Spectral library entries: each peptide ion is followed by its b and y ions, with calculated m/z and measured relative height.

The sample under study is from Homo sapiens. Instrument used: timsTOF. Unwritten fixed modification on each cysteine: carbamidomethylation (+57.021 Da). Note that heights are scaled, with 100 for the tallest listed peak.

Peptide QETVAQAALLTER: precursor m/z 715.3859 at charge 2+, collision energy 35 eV
258.1085|46 b2
359.1561|28 b3
405.2092|37 y3
518.2933|56 y4
529.2617|80 b5
631.3774|23 y5
657.3203|49 b6
702.4145|43 y6
728.3574|25 b7
773.4516|37 y7
901.5101|100 y8
912.4785|23 b9
972.5473|68 y9
1025.5626|16 b10
1071.6157|20 y10
1126.6102|15 b11
1172.6633|27 y11
1301.7059|20 y12

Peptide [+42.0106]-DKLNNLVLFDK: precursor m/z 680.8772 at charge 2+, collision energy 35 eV
262.1397|59 y2
286.1397|65 b2
399.2238|33 b3
409.2082|91 y3
513.2667|42 b4
522.2922|100 y4
621.3607|73 y5
627.3097|78 b5
740.3937|48 b6
839.4622|34 b7
848.4876|30 y7
952.5462|72 b8
962.5306|42 y8
1075.6146|39 y9
1214.6416|36 b10

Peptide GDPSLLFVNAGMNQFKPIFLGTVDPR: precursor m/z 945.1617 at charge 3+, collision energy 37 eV
272.1717|72 y2
357.1405|50 b4
470.2245|72 b5
557.8164|65 y10++
583.3086|100 b6
587.3148|28 y5
621.8639|18 y11++
644.3362|38 y6
695.3981|45 y12++
730.3770|60 b7
757.4203|70 y7
759.4274|43 y13++
816.4489|91 y14++
829.4454|30 b8
881.9691|45 y15++
904.4887|19 y8
910.4798|46 y16++
943.4883|24 b9
965.4982|33 b18++
1003.0198|62 y18++
1014.5255|32 b10
1039.0325|38 b19++
1052.5541|54 y19++
1071.5470|40 b11
1095.5745|48 b20++
1114.6255|31 y10
1124.0852|28 b21++
1126.0883|52 y20++
1182.6302|63 y21++
1202.5874|24 b12
1239.1724|17 y22++
1281.6567|20 b24++
1282.6884|31 y23++
1331.2147|22 y24++

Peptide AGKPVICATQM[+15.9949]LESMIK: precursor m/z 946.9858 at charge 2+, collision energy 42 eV
257.1608|49 b3
260.1969|98 y2
354.2136|100 b4
391.2374|71 y3
453.2820|97 b5
478.2694|54 y4
566.3661|94 b6
607.3120|73 y5
720.3961|48 y6
726.3967|89 b7
797.4338|51 b8
867.4315|78 y7
995.4900|56 y8
1096.5377|55 y9
1327.6055|39 y11
1440.6896|27 y12

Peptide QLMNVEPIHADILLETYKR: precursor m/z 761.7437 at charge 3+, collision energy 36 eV
242.1499|38 b2
303.2139|21 y2
348.6874|26 y5++
373.1904|27 b3
405.2294|31 y6++
466.2773|23 y3
487.2333|36 b4
518.3135|24 y8++
531.7737|19 b9++
567.3250|34 y4
575.8270|21 y9++
586.3018|11 b5
611.3455|25 y10++
624.8057|29 b11++
679.8750|53 y11++
681.3477|36 b12++
696.3675|37 y5
715.3444|14 b6
736.4170|28 y12++
737.8898|22 b13++
784.9434|63 y13++
809.4516|92 y6
849.4647|56 y14++
898.9989|44 y15++
909.4769|17 b16++
922.5356|14 y7
925.4811|34 b8
956.0204|100 y16++
1021.5406|54 y17++
1035.6198|11 y8
1078.0826|20 y18++
1150.6466|14 y9
1221.6837|19 y10
1358.7427|10 y11
1568.8795|9 y13

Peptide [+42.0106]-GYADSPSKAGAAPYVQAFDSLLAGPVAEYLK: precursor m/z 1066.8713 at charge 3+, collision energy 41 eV
423.2602|21 y3
460.2114|44 b9++
552.3028|81 y4
623.3399|21 y5
689.8173|41 b14++
803.3808|93 b16++
819.4611|56 y7
838.8994|74 b17++
861.4590|65 y16++
876.4825|20 y8
912.4336|45 b18++
947.5197|100 y9
969.9471|48 b19++
1013.4631|44 b20++
1041.0513|85 y19++
1047.4741|20 b11
1060.6038|19 y10
1070.0051|44 b21++
1126.5471|82 b22++
1162.0657|95 b23++
1173.6877|28 y11
1190.5764|41 b24++
1260.7198|29 y12
1288.6370|36 b26++
1324.1555|23 b27++
1375.7236|38 y27++
1388.6769|52 b28++
1433.2371|34 y28++
1477.6958|30 b15
1522.8152|66 y14
1526.7506|28 b30++
1593.8523|28 y15

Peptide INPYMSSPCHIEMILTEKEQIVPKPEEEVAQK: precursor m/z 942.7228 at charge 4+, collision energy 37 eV
228.1343|100 b2
346.2085|40 y3
445.2769|37 y4
488.2504|61 b4
577.8062|26 y10++
619.2908|20 b5
627.3405|23 y11++
650.7943|87 b11++
703.3621|28 y6
706.3229|45 b6
715.3156|60 b12++
837.3779|65 b14++
876.4805|50 y15++
929.4575|44 y8
944.4437|79 b16++
991.5257|45 y17++
1048.0677|21 y18++
1154.6052|20 y10
1201.5631|41 b20++
1307.6393|56 b22++

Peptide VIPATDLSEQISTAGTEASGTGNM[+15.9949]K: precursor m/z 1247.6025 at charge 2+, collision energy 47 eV
294.1482|54 y2
408.1911|37 y3
465.2126|42 y4
482.2973|35 b5
566.2603|62 y5
597.3243|100 b6
623.2817|86 y6
710.3138|34 y7
710.4083|62 b7
781.3509|35 y8
910.3935|32 y9
926.4829|31 b9
1011.4412|70 y10
1054.5415|53 b10
1068.4626|25 y11
1139.4998|71 y12
1167.6256|42 b11
1327.5795|44 y14
1426.7424|52 b14